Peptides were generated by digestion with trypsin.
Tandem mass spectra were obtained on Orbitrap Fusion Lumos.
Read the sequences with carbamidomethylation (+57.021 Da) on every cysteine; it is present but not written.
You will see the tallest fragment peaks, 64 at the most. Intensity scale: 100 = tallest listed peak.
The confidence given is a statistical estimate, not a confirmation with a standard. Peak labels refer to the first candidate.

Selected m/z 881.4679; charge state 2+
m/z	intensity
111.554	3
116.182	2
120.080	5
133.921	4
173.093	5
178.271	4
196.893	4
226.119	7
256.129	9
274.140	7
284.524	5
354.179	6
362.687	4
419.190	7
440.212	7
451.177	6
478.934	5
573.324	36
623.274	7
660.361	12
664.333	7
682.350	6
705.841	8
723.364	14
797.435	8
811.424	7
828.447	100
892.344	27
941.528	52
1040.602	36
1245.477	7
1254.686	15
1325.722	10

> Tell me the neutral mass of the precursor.
A neutral mass of 1760.921 Da follows from (m/z − 1.00728) × 2.

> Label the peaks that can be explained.
173.093 b2; 256.129 b3-H2O; 274.140 b3; 419.190 b4-H2O; 440.212 int PASPS; 573.324 y5; 623.274 b6; 660.361 y6; 811.424 y8-NH3; 828.447 y8; 941.528 y9; 1040.602 y10; 1254.686 y12; 1325.722 y13

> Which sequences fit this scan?
TATYADVVLPASPSLEK [99%]

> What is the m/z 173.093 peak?
The ion at m/z 173.093 is b2, corresponding to the first 2 residues (TA), charge 1+.

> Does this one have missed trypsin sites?
Zero missed sites.